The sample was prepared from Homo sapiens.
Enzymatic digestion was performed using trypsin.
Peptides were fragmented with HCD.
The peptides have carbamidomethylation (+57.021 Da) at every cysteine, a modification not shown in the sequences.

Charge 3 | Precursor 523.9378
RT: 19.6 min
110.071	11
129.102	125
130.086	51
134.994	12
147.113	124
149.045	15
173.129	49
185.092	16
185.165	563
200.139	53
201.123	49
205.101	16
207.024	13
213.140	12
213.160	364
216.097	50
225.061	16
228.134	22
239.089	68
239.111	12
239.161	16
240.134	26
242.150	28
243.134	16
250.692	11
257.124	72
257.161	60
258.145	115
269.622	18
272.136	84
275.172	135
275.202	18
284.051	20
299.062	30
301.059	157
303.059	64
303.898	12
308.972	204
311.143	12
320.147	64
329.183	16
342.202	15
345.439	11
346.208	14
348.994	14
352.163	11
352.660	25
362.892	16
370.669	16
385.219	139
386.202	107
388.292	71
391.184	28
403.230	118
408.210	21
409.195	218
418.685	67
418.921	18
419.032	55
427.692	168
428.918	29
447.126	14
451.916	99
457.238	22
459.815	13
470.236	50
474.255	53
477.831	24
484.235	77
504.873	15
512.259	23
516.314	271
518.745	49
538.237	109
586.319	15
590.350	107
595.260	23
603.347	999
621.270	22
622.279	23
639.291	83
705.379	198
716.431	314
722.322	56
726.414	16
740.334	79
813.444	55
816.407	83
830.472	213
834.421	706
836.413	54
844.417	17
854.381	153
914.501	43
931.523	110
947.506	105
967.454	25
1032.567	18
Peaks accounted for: {"y1 +K": 147.113, "y2 +Q": 275.172, "y3 +Q": 403.230, "y4 +I": 516.314, "y5 +S": 603.347, "y6 +L": 716.431, "y7 +N": 830.472, "y8 +T": 931.523, "y9 +T": 1032.567, "b2 +RN[+0.9840]": 272.136, "b3 +H": 409.195, "b3^2": 205.101, "b4 +E": 538.237, "b4^2": 269.622, "b5 +T": 639.291, "b5^2": 320.147, "b6 +T": 740.334, "b6^2": 370.669, "b7 +N": 854.381, "b7^2": 427.692, "b8 +L": 967.454, "b8^2": 484.235, "y1-H2O": 129.102, "y1-NH3": 130.086, "y2-H2O": 257.161, "y2-NH3": 258.145, "y3-H2O": 385.219, "y3-NH3": 386.202, "y5-NH3": 586.319, "y7-NH3": 813.444, "y8-NH3": 914.501, "b3-H2O": 391.184, "b5-H2O": 621.270, "b5-H2O^2": 311.143, "b6-H2O": 722.322, "b7-H2O^2": 418.685, "b9-H2O^2": 518.745, "int. LS-CO": 173.129, "int. NL-CO": 200.139, "int. LS": 201.123, "int. TN": 216.097, "int. NL": 228.134, "int. IQ": 242.150, "int. QQ": 257.124, "int. TNL": 329.183, "int. SIQQ": 457.238, "immonium H": 110.071}
Shortlist:
  RN[+0.9840]HETTNLSIQQK | 99%
PTMs: deamidation on N2
Monoisotopic mass: 1568.7907 Da
Precursor error: +0.6 ppm
Intensity explained: 57%
Bond coverage: 11 of 12
Protein match: Sentrin-specific protease 6 (SENP6, Q9GZR1)
Measured neutral mass: 1568.792 Da